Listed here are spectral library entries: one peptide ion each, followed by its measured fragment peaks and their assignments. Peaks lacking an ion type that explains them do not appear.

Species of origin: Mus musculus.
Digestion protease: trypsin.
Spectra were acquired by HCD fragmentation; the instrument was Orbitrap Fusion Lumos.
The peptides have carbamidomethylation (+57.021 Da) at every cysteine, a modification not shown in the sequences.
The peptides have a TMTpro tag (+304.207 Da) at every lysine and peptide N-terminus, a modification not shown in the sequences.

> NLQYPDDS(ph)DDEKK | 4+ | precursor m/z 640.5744
136.076	616	Y immonium
185.092	48	int(PD-CO)
213.087	72	int(PD)
305.214	200	intact tag
328.114	72	int(PDD)
419.257	641	b1
442.314	231	y2++
451.320	345	y1
504.346	113	a2
506.836	144	y3++
532.341	412	b2
562.352	43	int(EK)
564.349	140	y4++
579.612	76	y9+++
621.862	63	y5++
632.403	136	a3
656.373	81	y6-H3PO4++
660.399	999	b3
705.364	42	y6++
713.886	158	y7-H3PO4++
771.400	208	y8-H3PO4++
795.468	112	a4
819.926	312	y9-H3PO4++
823.462	241	b4
868.914	70	y9++
901.457	41	y10-H3PO4++
Reliability: very high